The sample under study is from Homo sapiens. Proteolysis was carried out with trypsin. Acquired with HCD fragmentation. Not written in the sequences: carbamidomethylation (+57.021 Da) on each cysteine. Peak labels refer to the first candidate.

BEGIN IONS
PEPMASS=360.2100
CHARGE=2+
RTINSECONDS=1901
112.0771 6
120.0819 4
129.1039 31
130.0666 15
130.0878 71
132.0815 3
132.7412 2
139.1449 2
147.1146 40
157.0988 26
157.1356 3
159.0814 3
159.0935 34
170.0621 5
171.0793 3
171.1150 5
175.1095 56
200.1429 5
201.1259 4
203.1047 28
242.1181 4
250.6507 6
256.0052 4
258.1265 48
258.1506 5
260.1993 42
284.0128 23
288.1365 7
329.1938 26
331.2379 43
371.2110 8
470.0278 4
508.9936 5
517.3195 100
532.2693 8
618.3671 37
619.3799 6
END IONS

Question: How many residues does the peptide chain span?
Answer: It contains 6 residues.

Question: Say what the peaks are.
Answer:
* 147.1146 = y1 +K
* 260.1993 = y2 +I
* 331.2379 = y3 +A
* 517.3195 = y4 +W
* 618.3671 = y5 +T
* 203.1047 = b2 +TT
* 129.1039 = y1-H2O
* 130.0878 = y1-NH3
* 250.6507 = y4-NH3²⁺
* 175.1095 = a2
* 258.1265 = internal-WA
* 288.1365 = internal-TW
* 371.2110 = internal-WAI
* 159.0935 = Imm-W

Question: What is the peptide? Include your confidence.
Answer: TTWAIK - 99%

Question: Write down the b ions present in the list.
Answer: b2.